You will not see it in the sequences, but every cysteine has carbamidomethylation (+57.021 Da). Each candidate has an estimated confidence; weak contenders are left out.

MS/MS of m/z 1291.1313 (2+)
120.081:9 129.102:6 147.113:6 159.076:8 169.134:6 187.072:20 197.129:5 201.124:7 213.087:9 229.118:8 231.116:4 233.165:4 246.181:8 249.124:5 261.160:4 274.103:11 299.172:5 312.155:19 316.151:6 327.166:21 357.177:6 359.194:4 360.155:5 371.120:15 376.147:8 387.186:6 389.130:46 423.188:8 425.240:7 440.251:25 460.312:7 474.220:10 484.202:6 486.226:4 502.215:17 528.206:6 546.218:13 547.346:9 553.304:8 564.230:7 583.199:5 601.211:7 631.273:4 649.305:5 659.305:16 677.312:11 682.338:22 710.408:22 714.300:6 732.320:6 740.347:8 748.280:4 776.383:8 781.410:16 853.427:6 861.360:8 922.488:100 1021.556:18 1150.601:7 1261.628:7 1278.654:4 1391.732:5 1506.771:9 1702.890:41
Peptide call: DASDIFTEPVDLQEVPDYSTIVK
Confidence: confident, 99%
Modifications: none; Calculated monoisotopic mass: 2580.2483 Da; Mass error: -0.1 ppm; Intensity explained: 75%; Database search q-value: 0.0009
Assignments:
mz,ion
147.113,y1+
246.181,y2+
460.312,y4+
547.346,y5+
710.408,y6+
922.488,y8+
1021.556,y9+
1150.601,y10+
1278.654,y11+
1391.732,y12+
1506.771,y13+
1702.890,y15+
187.072,b2+
274.103,b3+
389.130,b4+
502.215,b5+
129.102,y1-H2O+
1261.628,y11-NH3+
371.120,b4-H2O+
484.202,b5-H2O+
631.273,b6-H2O+
732.320,b7-H2O+
861.360,b8-H2O+
159.076,a2+
474.220,a5+
169.134,int(PV-CO)
197.129,int(PV)
201.124,int(DI-CO)
213.087,int(PD)
229.118,int(DI)
233.165,int(IF-CO)
249.124,int(FT)
261.160,int(IF)
312.155,int(PVD)
316.151,int(SDI)
357.177,int(DLQ)
376.147,int(PDY)
387.186,int(ASDI)
425.240,int(PVDL)
564.230,int(PDYST)
677.312,int(PDYSTI)
682.338,int(PVDLQE)
120.081,imm(F)

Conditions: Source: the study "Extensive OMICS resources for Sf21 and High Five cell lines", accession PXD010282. The study's record names Spodoptera frugiperda and Trichoplusia ni. Conditions of this sample: strain: Sf21; material: cells; extract: tryptic peptides, high pH reversed-phase prefractionated; method: MaxQuant Andromeda peak list, HCD FTMS. Enzymatic digestion was performed using trypsin. Multiply charged fragments may be listed at their singly charged m/z, since the data were charge-deconvoluted.